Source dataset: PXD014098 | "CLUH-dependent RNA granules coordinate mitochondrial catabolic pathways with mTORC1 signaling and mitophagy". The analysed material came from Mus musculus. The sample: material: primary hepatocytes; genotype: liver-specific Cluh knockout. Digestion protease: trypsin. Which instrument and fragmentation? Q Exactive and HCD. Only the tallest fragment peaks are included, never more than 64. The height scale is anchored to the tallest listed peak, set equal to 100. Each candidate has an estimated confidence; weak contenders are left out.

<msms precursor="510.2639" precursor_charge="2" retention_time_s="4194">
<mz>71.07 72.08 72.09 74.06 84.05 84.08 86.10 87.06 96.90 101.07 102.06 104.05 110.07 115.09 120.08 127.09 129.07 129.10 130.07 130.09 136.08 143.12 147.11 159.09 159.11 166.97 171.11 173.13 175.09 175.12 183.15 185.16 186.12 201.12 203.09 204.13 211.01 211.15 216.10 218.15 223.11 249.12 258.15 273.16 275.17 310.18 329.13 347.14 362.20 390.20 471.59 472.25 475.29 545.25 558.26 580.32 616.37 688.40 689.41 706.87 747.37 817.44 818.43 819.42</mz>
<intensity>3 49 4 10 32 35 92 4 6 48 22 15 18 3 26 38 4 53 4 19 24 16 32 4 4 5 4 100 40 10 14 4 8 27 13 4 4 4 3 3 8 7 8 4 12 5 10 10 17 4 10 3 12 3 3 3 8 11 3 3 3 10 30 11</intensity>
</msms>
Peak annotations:
y(2)+: 218.15
y(3)+: 275.17
y(4)+: 362.20
y(5)+: 475.29
y(7)+: 688.40
y(8)+: 817.44
b(2)+: 203.09
y(2)-NH3+: 201.12
y(3)-NH3+: 258.15
a(2)+: 175.09
SGK internal: 273.16
immonium V: 72.08
immonium K-NH3: 84.08
immonium L/I: 86.10
immonium N: 87.06
immonium M: 104.05
Assignment: AMQ(+0.98)NVLSGKA [85%]
Chemical formula: C42H74N12O15S; Precursor mass error: +1.5 ppm; Bonds covered: 6 of 9; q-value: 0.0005; Taxon: Mus musculus; Order not shown by the fragments: A1-M2, N4-V5, K9-A10